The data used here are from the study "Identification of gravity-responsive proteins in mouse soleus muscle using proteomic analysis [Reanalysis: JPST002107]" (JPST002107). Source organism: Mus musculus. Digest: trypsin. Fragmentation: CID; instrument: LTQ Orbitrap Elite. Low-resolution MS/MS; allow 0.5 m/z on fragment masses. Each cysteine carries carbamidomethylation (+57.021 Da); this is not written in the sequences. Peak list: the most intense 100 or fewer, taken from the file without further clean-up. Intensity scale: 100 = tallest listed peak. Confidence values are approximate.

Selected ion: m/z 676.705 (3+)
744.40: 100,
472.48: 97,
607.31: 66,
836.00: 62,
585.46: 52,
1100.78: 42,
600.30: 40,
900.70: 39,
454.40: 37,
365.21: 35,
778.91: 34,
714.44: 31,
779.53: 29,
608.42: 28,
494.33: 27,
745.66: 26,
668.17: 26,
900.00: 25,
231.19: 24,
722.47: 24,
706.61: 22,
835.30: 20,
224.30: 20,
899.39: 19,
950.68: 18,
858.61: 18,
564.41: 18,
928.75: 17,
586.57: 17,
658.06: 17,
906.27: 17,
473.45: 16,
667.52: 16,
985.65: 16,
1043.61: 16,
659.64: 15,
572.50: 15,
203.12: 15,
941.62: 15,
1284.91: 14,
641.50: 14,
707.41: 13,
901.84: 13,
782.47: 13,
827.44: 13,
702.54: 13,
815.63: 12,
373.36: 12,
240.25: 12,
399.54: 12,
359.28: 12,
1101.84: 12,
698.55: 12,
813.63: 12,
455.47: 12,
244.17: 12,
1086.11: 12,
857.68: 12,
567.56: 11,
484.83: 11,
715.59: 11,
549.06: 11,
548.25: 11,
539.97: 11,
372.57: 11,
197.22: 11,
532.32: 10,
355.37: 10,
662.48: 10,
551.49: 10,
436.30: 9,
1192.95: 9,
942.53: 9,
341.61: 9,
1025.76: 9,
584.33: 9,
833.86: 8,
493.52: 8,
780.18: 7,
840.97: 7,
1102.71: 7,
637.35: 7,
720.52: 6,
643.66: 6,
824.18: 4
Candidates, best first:
1. TEKLLETIDQLHLEFAK [0.99]
PTMs: none; Molecular formula: C92H150N22O29; Bonds covered: 15 of 16; Protein match: Alpha-actinin-2 (Actn2, Q9JI91); Species: Mus musculus
Fragment matches:
m/z 744.40: y6
m/z 472.48: b4
m/z 607.31: y5
m/z 585.46: b5
m/z 1100.78: y9
m/z 600.30: y15(3+)
m/z 454.40: b4-18
m/z 365.21: y3
m/z 778.91: y13(2+)
m/z 714.44: b6
m/z 608.42: y5 iso1
m/z 494.33: y4
m/z 231.19: b2
m/z 722.47: y12(2+)
m/z 928.75: b8
m/z 658.06: y11(2+)
m/z 906.27: b15(2+)
m/z 473.45: b4 iso1
m/z 985.65: y8
m/z 1043.61: b9
m/z 203.12: a2
m/z 941.62: b16(2+)
m/z 1284.91: b11
m/z 815.63: b7
m/z 359.28: b3
m/z 1101.84: y9 iso1
m/z 455.47: b4-18 iso1
m/z 857.68: y7
m/z 715.59: b6 iso1
m/z 493.52: y8(2+)